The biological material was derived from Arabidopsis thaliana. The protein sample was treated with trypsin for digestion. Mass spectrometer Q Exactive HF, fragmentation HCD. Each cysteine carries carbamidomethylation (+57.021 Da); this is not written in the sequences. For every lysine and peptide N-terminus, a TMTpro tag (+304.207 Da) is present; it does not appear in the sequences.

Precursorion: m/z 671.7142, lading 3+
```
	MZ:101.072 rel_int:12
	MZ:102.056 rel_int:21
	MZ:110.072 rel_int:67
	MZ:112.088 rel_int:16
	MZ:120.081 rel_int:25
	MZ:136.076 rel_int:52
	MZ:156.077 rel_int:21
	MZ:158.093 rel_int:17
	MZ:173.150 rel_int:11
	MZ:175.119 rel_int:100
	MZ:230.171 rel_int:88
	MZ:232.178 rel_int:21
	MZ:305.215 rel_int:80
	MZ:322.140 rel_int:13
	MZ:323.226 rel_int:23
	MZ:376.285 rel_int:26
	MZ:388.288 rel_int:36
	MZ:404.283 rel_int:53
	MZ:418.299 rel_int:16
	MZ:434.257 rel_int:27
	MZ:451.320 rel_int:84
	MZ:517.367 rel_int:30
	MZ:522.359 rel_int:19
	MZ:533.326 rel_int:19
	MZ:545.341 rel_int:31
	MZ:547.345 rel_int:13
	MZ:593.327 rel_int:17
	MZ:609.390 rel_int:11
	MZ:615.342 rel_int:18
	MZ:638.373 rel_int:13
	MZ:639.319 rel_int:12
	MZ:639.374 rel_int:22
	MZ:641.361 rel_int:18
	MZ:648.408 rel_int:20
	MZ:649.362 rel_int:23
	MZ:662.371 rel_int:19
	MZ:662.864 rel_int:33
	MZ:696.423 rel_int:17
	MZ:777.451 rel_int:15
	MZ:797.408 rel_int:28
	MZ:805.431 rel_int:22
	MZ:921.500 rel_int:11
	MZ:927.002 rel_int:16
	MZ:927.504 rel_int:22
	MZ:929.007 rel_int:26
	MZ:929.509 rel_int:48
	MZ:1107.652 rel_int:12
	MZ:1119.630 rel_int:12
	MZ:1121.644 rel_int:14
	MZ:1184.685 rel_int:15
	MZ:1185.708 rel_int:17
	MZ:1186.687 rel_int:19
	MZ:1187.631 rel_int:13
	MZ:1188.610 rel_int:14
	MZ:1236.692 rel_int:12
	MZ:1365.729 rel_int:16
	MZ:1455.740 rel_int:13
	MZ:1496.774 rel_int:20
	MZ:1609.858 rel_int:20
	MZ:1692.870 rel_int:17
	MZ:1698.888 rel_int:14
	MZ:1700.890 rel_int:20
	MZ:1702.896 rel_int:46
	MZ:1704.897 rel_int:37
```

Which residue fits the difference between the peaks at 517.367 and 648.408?
Spacing 131.041 -> methionine (M), residue mass 131.040.

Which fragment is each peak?
y1 +R	175.119
y7	1107.652
y8 +E	1236.692
y9 +E	1365.729
y10 +M	1496.774
y11 +L	1609.858
y11++	805.431
b1 +V	404.283
b2 +L	517.367
b3 +M	648.408
b4 +E	777.451
y1-NH3	158.093
a1	376.285
immonium E	102.056
immonium R-NH3	112.088
tag ion	305.215

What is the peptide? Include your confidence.
VLMEESEGNKIR (secure, 99%)